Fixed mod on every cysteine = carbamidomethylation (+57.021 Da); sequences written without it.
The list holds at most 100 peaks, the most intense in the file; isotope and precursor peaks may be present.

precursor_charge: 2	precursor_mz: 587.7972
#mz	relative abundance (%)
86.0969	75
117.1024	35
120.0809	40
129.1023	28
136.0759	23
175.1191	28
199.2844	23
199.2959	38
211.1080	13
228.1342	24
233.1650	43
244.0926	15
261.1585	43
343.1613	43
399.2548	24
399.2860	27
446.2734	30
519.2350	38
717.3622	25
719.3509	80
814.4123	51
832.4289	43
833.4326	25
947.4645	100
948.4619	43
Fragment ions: y_1 +R = 175.1191, y_4 +SPC = 519.2350, y_6 +SI = 719.3509, y_7 +L = 832.4289, y_8 +D = 947.4645, b_2 +VQ = 228.1342, b_3 +D = 343.1613, b_2-NH3 = 211.1080, QD internal = 244.0926, Imm-L/I = 86.0969, y_7 isotope = 833.4326, y_8 isotope = 948.4619
Peptide: VQDLSISPCR 99%
PTMs: only the fixed ones; Formula: C48H83N15O17S; Explained intensity: 55%; Bonds covered: 5 of 9; From protein: Lymphatic vessel endothelial hyaluronan receptor 1 (Lyve1, A0ABK0LFD9); Location: 56-65; Neutral mass: 1173.580 Da; Cleavage: one end was not made by the enzyme; Order taken from the database: V1-Q2, S5-I6, S7-C9

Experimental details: The biological material was derived from Rattus norvegicus. Sample details: method: nanoLC-MS/MS, data-dependent acquisition, label-free. Digested with trypsin.